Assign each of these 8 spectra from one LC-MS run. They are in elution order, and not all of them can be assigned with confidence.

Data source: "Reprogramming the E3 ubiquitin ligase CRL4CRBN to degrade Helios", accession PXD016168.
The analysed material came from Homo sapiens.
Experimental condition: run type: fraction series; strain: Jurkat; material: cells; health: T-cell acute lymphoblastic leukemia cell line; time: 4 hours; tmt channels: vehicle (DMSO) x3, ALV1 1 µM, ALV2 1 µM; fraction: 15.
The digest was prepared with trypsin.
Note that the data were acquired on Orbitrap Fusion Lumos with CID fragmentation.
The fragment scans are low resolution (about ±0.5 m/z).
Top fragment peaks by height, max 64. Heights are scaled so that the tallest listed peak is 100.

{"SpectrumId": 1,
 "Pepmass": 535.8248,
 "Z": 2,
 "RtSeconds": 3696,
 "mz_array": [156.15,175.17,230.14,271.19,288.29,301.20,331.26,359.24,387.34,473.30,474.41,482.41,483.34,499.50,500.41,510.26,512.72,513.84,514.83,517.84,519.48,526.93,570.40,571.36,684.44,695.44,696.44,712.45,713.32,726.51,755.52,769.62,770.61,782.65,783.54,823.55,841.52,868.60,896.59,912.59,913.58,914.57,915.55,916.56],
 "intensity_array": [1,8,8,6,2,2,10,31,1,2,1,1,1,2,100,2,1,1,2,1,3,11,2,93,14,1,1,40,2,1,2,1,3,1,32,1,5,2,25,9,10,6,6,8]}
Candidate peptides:
* [TMT6plex]-Q[Deamidated]PDLVLR | firm
Mass error: +1.5 ppm
Source protein: Gem-associated protein 4 (GEMIN4, P57678)
Organism: Homo sapiens
Labelled peaks: 175.17 = y1 | 271.19 = y2-NH3 | 288.29 = y2 | 331.26 = a1 | 359.24 = b1 | 387.34 = y3 | 500.41 = y4 | 526.93 = parent-H2O++ | 571.36 = b3 | 684.44 = b4 | 712.45 = y6 | 713.32 = y6 M+1 | 783.54 = b5 | 896.59 = b6

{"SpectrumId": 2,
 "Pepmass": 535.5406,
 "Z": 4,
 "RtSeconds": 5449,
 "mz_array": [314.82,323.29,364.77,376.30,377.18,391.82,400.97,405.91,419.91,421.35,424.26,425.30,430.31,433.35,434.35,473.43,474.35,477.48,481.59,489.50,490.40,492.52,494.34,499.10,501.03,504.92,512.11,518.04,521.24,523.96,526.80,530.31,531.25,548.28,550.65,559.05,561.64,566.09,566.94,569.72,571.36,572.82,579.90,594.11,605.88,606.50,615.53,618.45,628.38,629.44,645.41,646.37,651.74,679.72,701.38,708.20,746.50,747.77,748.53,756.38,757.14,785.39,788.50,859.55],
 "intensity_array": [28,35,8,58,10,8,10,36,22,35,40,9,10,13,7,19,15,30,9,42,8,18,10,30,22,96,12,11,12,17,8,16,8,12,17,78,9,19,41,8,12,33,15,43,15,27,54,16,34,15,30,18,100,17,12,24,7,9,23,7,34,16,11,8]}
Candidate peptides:
* [TMT6plex]-GHFGPIN[Deamidated]SVAFHPDGK[TMT6plex] | good
Mass error: +0.9 ppm
Source protein: Eukaryotic translation initiation factor 3 subunit I (EIF3I, Q13347)
Organism: Homo sapiens
Labelled peaks: 314.82 = b4++ | 323.29 = y4++ | 376.30 = y1 | 377.18 = y1 M+1 | 391.82 = y5++ | 419.91 = b6++ | 424.26 = b2 | 425.30 = b2 M+1 | 433.35 = y2 | 477.48 = b7++ | 501.03 = y7++ | 504.92 = y12+++ | 530.31 = y3-H2O | 531.25 = y3-H2O M+1 | 548.28 = y3 | 550.65 = y8++ | 571.36 = b3 | 572.82 = y14+++ | 594.11 = y9++ | 605.88 = b10++ | 628.38 = b4 | 629.44 = b4 M+1 | 645.41 = y4 | 651.74 = y10++ | 679.72 = b11++ | 708.20 = y11++ | 756.38 = y12++

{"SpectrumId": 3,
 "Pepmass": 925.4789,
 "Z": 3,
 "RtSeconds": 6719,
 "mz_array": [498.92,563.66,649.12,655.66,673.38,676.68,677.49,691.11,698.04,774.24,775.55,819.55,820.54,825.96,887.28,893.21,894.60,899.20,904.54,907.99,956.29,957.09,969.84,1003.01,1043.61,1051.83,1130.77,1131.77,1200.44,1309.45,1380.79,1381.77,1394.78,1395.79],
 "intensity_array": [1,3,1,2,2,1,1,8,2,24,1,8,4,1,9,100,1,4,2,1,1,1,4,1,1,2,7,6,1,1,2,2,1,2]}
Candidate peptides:
* [TMT6plex]-EASRPPEEPSAPS[Phospho]PTLPAQFK[TMT6plex] | fair
Labelled peaks: 563.66 = b8++ | 691.11 = b11++ | 774.24 = b13-H3PO4++ | 819.55 = y5 | 820.54 = y5 M+1 | 893.21 = parent-H3PO4+++ | 1130.77 = y8 | 1131.77 = y8 M+1 | 1380.79 = b11 | 1381.77 = b11 M+1 | 1394.78 = y10

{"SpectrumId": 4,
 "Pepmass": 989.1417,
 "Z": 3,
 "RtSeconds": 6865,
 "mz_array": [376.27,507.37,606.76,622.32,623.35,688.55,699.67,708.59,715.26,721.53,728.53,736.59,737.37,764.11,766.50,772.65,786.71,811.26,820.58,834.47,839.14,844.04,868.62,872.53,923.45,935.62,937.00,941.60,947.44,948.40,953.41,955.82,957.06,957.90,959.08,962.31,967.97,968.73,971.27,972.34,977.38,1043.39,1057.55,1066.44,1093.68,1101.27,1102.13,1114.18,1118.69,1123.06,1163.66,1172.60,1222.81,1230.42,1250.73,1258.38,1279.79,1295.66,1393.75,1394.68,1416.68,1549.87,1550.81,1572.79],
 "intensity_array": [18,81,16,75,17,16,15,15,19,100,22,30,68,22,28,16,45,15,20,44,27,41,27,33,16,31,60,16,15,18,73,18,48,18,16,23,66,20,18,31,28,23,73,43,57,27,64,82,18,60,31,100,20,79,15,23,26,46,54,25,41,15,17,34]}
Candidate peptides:
* [TMT6plex]-HTQEN[Deamidated]C[Carbamidomethyl]ETWGVNGETGTLVDMK[TMT6plex] | tentative
* [TMT6plex]-HTQENC[Carbamidomethyl]ETWGVN[Deamidated]GETGTLVDMK[TMT6plex] | speculative
* [TMT6plex]-HTQ[Deamidated]ENC[Carbamidomethyl]ETWGVNGETGTLVDMK[TMT6plex] | speculative
Too few site-determining ions to place the modification firmly.
Source protein: T-complex protein 1 subunit gamma (CCT3, P49368)
Organism: Homo sapiens
Labelled peaks, taking the likeliest candidate: 376.27 = y1 | 507.37 = y2 | 622.32 = y3 | 623.35 = y3 M+1 | 688.55 = y11-H2O++ | 721.53 = y4 | 737.37 = b10++ | 766.50 = y13-H2O++ | 786.71 = b11++ | 834.47 = y5 | 844.04 = b12++ | 868.62 = y14++ | 872.53 = b13++ | 935.62 = y6 | 937.00 = b14++ | 1057.55 = b17-H2O++ | 1066.44 = b17++ | 1093.68 = y8 | 1114.18 = b18-H2O++ | 1123.06 = b18++ | 1163.66 = b19-H2O++ | 1172.60 = b19++ | 1222.81 = y9 | 1230.42 = b20++ | 1279.79 = y10 | 1295.66 = b21++ | 1393.75 = y11 | 1394.68 = y11 M+1 | 1416.68 = b9 | 1549.87 = y13 | 1550.81 = y13 M+1 | 1572.79 = b11

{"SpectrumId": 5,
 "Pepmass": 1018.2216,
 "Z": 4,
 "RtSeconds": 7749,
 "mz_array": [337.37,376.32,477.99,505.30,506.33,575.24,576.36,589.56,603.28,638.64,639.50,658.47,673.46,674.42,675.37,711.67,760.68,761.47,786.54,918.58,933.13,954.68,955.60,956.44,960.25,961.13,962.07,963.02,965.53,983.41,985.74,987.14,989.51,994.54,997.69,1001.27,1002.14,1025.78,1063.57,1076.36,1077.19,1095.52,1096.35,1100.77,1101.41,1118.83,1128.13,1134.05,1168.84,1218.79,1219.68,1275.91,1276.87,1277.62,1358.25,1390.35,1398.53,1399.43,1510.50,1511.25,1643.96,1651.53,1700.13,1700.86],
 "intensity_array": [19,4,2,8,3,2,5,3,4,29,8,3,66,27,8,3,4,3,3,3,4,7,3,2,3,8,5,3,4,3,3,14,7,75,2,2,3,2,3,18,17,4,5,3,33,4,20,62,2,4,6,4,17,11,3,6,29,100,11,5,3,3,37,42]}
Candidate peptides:
* [TMT6plex]-DFC[Carbamidomethyl]VHGGAGGGAGSSGGSSSQTPSTDPFPGS[Phospho]PAIPAEK[TMT6plex] | good
Mass error: +0.2 ppm
Source protein: Integrator complex subunit 5 (INTS5, Q6P9B9)
Organism: Homo sapiens
Labelled peaks: 337.37 = y4++ | 376.32 = y1 | 477.99 = y7++ | 505.30 = y2 | 506.33 = y2 M+1 | 576.36 = y3 | 589.56 = y10-H3PO4++ | 638.64 = y10++ | 658.47 = b12++ | 673.46 = y4 | 674.42 = y4 M+1 | 786.54 = y5 | 954.68 = y7 | 955.60 = y7 M+1 | 1076.36 = b22++ | 1101.41 = y34-H2O+++ | 1118.83 = y19++ | 1218.79 = b25++ | 1398.53 = b28++ | 1700.86 = y35-H2O++

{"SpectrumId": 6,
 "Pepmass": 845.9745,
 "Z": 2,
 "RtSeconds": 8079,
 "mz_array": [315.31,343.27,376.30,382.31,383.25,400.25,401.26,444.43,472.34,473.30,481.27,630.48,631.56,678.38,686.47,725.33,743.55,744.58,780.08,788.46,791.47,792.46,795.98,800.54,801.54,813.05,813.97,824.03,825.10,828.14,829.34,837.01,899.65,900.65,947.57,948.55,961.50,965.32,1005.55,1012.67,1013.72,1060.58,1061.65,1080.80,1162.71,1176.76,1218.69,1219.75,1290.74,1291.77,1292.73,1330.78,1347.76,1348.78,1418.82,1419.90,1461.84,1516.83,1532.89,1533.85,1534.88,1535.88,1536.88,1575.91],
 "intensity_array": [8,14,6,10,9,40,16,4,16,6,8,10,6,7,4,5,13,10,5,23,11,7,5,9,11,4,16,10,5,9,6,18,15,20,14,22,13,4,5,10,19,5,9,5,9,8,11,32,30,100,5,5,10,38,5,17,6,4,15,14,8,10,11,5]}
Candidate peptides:
* [TMT6plex]-IEGTLGVLYDQPR via the M+1 peak | firm
Source protein: Mediator of RNA polymerase II transcription subunit 12 (MED12, Q93074)
Organism: Homo sapiens
Labelled peaks: 315.31 = a1 | 343.27 = b1 | 382.31 = y3-H2O | 400.25 = y3 | 444.43 = a2 | 472.34 = b2 | 473.30 = b2 M+1 | 630.48 = b4 | 678.38 = y5 | 743.55 = b5 | 791.47 = y6 | 792.46 = y6 M+1 | 800.54 = b6 | 899.65 = b7 | 947.57 = y8 | 1012.67 = b8 | 1060.58 = y9 | 1218.69 = y11 | 1290.74 = b10 | 1330.78 = y12-NH3 | 1347.76 = y12 | 1418.82 = b11

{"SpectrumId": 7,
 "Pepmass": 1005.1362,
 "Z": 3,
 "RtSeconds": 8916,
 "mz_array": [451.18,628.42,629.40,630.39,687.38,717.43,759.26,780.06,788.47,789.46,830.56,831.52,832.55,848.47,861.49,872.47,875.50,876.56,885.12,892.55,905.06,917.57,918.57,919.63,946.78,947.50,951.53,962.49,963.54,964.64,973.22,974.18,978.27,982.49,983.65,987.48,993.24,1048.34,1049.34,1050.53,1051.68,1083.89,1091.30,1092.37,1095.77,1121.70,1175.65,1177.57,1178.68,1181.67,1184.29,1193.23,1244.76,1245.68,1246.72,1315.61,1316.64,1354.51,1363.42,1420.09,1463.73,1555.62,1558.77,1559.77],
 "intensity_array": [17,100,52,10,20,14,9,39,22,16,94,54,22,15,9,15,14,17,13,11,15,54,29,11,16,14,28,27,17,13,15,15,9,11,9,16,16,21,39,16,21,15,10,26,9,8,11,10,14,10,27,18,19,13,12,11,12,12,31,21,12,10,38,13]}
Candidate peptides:
* [TMT6plex]-GMEGLISPTEAM[Oxidation]GNSN[Deamidated]GASSSC[Carbamidomethyl]PGWLR via the M+1 peak | speculative
* [TMT6plex]-GMEGLISPTEAM[Oxidation]GN[Deamidated]SNGASSSC[Carbamidomethyl]PGWLR via the M+1 peak | speculative
* [TMT6plex]-GMEGLISPTEAM[Oxidation]GNSNGASSSC[Carbamidomethyl]PGWLR via the M+2 peak | speculative
The 1 Da shift has two readings: isotope or deamidation.
Source protein: Serine/threonine-protein kinase Nek9 (NEK9, Q8TD19)
Organism: Homo sapiens
Labelled peaks, taking the likeliest candidate: 628.42 = y5 | 629.40 = y5 M+1 | 717.43 = b5 | 788.47 = y6 | 830.56 = b6 | 831.52 = b6 M+1 | 875.50 = y7 | 885.12 = y17++ | 917.57 = b7 | 962.49 = y8 | 963.54 = y8 M+1 | 982.49 = b18++ | 1092.37 = y21++ | 1177.57 = y11 | 1184.29 = b22-H2O++ | 1193.23 = b22++ | 1244.76 = b10 | 1245.68 = b10 M+1 | 1315.61 = b11 | 1316.64 = b11 M+1 | 1363.42 = b25++ or y26++

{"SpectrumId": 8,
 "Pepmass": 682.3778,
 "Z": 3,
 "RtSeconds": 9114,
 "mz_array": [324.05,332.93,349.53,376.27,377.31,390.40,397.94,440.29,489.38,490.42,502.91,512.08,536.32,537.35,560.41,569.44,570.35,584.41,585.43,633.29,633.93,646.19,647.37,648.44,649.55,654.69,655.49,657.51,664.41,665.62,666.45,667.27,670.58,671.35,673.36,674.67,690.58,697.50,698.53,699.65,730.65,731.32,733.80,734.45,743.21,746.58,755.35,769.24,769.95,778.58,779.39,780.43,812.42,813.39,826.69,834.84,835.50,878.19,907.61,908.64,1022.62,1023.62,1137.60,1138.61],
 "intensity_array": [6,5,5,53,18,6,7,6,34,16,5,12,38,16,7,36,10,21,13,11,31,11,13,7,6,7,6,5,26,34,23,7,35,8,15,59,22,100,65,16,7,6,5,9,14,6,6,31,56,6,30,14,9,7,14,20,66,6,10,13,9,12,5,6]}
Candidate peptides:
* [TMT6plex]-IAGILPLDNEDQC[Carbamidomethyl]K[TMT6plex] via the M+1 peak | good
* [TMT6plex]-IAGILPLDN[Deamidated]EDQC[Carbamidomethyl]K[TMT6plex] | speculative
The 1 Da shift has two readings: isotope or deamidation.
Source protein: Centriolar coiled-coil protein of 110 kDa (CCP110, O43303)
Organism: Homo sapiens
Labelled peaks, taking the likeliest candidate: 332.93 = y3++ | 376.27 = y1 | 377.31 = y1 M+1 | 390.40 = y4++ | 512.08 = b8++ | 536.32 = y2 | 537.35 = y2 M+1 | 569.44 = y7++ | 584.41 = b4 | 633.29 = b10++ | 647.37 = y3-NH3 | 648.44 = y3-NH3 M+1 | 664.41 = y3 | 674.67 = y9++ | 697.50 = b5 | 778.58 = y11-H2O++ | 779.39 = y4 | 780.43 = y4 M+1 | 834.84 = b13++ | 907.61 = b7 | 1022.62 = b8 | 1137.60 = y7